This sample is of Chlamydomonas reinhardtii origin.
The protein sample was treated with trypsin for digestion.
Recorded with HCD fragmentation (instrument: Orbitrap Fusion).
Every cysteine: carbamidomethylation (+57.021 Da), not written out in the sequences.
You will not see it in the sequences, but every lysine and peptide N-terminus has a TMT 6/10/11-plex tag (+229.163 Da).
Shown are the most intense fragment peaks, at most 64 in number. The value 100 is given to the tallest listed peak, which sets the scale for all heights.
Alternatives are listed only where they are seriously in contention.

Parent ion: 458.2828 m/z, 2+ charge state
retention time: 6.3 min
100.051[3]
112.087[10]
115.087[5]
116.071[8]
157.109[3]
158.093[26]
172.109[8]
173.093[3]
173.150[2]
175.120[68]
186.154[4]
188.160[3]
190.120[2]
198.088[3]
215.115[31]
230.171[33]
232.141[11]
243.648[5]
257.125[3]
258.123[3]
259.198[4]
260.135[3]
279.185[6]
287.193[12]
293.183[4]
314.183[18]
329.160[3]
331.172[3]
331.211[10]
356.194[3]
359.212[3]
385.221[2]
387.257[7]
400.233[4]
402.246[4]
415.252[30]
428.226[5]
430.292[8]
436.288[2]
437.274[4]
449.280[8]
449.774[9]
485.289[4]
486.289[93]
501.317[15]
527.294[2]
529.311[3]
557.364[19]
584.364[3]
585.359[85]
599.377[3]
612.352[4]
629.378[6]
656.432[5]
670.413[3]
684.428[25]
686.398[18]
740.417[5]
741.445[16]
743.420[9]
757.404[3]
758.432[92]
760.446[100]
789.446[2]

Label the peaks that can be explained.
112.087 -> R-NH3 immonium, 157.109 -> y1-H2O, 158.093 -> y1-NH3, 175.120 -> y1, 215.115 -> y2-NH3, 230.171 -> tag ion, 232.141 -> y2, 259.198 -> a1, 287.193 -> b1, 314.183 -> y3-NH3, 331.211 -> y3, 387.257 -> a2, 415.252 -> b2, 449.280 -> precursor-H2O(2+), 449.774 -> precursor-NH3(2+), 486.289 -> b3, 501.317 -> y5, 557.364 -> a4, 585.359 -> b4, 612.352 -> y6-NH3, 629.378 -> y6, 656.432 -> a5, 684.428 -> b5, 741.445 -> b6

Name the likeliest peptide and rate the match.
GQAVVGR
Confidence: 95%
Runners-up: none in contention

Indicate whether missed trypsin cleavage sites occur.
The peptide contains none.

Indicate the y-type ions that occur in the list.
y1, y2, y3, y5 and y6.

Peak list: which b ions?
b1, b2, b3, b4, b5 and b6.